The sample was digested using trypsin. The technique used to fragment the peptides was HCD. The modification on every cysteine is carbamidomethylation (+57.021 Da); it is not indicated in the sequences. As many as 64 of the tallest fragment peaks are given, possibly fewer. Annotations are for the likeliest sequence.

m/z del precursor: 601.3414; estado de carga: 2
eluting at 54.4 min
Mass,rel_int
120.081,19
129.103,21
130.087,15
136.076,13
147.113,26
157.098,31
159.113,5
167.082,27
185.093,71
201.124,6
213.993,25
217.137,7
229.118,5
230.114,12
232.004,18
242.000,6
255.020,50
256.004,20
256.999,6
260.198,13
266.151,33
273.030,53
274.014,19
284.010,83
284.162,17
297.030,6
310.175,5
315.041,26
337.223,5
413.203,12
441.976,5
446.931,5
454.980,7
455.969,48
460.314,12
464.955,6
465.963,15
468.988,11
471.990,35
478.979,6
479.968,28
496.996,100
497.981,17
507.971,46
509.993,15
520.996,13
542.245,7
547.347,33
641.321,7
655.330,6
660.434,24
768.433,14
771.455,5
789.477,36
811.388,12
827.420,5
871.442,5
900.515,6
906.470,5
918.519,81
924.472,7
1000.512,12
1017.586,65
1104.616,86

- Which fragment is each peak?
  y10	1104.616
y8	918.519
b2	185.093
y9	1017.586
y7	789.477
b3-H2O	266.151
y5	547.347
a2	157.098
b2-H2O	167.082
y1	147.113
y6	660.434
y1-H2O	129.103
b3	284.162
y1-NH3	130.087
y2	260.198
y4	460.314
b4	413.203
b8-H2O	811.388
b5	542.245
b9-H2O	924.472
internal LS	201.124
b6	655.330
y8-H2O	900.515
internal VE	229.118
y7-H2O	771.455

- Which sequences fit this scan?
  PSVEQ[+0.9840]LSSLIK
Posterior probability: 0.99

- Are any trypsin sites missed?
  No, none.

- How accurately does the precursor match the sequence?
  Calculated m/z: 601.3374; error: +6.7 ppm.

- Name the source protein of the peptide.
  Trafficking protein particle complex subunit 8 (TRAPPC8, Q9Y2L5), residues 1301 to 1311.

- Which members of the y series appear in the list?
  y1, y2, y4, y5, y6, y7, y8, y9 and y10.